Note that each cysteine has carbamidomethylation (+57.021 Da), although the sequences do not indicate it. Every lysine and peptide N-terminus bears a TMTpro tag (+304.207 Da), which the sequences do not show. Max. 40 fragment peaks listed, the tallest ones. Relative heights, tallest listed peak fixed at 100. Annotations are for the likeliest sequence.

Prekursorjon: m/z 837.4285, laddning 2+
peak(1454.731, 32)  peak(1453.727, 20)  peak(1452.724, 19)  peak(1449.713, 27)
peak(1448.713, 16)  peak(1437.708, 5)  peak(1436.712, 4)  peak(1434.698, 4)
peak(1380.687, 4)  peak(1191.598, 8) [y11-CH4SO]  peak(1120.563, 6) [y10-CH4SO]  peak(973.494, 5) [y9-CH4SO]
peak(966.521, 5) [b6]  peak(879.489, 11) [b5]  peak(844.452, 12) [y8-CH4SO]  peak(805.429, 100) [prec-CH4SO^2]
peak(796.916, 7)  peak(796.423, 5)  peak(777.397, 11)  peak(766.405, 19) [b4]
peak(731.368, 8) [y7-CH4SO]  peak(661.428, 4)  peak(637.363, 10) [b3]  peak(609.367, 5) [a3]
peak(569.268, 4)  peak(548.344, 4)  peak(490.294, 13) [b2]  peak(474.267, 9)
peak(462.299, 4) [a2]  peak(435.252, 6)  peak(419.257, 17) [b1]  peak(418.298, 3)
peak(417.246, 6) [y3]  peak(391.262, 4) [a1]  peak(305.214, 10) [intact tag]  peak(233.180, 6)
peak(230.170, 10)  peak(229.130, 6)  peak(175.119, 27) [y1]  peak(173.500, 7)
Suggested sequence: NAFEISGSM[Oxidation]IER
Probability correct: 99%
Also possible: none close
Formula: C65[13C]7H117N17[15N]2O24S
Precursor mass error: +0.6 ppm
Intensity explained: 56%
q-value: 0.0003
Protein: Rho guanine nucleotide exchange factor 7 (Arhgef7, O55043)
Taxon: Rattus norvegicus
Measured neutral mass: 1672.842 Da

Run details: Sampled organism(s): Rattus norvegicus. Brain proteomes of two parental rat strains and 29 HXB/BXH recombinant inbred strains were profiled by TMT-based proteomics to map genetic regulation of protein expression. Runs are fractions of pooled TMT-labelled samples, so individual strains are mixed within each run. Sample details: material: whole brain. Enzyme used for proteolysis: trypsin. Instrument: Orbitrap Fusion, HCD.